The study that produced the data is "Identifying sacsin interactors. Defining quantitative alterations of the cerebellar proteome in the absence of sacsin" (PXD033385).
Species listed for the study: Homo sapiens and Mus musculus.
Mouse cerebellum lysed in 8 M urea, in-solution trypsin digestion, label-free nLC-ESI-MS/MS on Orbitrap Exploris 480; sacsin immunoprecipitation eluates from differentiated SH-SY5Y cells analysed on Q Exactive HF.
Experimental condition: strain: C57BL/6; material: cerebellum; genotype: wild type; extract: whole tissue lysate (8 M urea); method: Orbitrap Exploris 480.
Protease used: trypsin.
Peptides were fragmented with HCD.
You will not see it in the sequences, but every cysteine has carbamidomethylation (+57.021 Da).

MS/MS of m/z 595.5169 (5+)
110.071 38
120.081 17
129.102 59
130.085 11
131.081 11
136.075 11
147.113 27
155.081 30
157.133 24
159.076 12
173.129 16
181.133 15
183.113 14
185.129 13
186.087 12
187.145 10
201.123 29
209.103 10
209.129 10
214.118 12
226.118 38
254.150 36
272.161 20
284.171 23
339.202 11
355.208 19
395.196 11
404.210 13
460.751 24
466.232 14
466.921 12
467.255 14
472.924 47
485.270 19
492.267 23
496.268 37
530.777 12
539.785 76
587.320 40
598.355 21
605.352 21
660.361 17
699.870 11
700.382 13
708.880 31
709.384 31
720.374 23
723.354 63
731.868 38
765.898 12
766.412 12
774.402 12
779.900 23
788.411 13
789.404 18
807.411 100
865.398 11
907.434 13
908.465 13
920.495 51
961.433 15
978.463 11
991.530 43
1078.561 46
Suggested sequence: none found